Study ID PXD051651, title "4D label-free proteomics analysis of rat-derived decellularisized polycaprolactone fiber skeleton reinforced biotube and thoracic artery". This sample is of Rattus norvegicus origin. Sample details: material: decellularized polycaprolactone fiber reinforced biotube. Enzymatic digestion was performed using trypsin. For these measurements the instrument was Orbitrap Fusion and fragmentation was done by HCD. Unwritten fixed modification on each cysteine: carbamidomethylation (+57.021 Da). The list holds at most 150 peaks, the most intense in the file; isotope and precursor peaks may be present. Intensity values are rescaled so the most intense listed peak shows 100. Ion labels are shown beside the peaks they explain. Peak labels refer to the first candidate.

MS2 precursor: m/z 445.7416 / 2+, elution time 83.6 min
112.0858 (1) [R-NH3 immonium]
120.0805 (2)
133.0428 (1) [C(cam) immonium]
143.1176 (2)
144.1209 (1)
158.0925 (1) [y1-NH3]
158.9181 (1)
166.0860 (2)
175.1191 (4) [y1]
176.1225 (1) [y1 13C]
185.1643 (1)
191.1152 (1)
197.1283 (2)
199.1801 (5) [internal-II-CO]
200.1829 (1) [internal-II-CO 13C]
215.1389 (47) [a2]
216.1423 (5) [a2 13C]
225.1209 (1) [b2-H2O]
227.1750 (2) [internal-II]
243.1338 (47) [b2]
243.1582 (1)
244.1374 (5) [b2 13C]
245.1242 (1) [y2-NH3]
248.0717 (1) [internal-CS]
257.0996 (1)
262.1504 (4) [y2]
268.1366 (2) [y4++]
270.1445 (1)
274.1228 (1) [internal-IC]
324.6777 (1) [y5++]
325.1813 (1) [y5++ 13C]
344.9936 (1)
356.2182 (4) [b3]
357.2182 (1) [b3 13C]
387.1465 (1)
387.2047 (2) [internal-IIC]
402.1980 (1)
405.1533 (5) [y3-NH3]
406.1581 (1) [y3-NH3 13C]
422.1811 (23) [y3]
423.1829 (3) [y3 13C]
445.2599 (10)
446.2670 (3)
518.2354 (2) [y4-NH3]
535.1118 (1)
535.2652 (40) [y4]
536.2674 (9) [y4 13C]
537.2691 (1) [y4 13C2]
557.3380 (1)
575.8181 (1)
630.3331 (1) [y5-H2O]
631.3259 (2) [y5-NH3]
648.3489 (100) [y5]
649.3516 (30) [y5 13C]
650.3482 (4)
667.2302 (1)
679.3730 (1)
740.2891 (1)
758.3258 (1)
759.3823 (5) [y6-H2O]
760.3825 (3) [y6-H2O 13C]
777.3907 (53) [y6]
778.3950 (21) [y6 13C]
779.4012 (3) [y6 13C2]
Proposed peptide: IEIICSR
Conf.: almost certain, 99%
Modified residues: only the fixed ones; Elemental formula: C37H67N11O12S; Calculated monoisotopic mass: 889.4691 Da; Precursor mass error: -0.6 ppm; Explained intensity: 92%; Bonds covered: 6 of 6; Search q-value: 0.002; Termini: one end was not made by the enzyme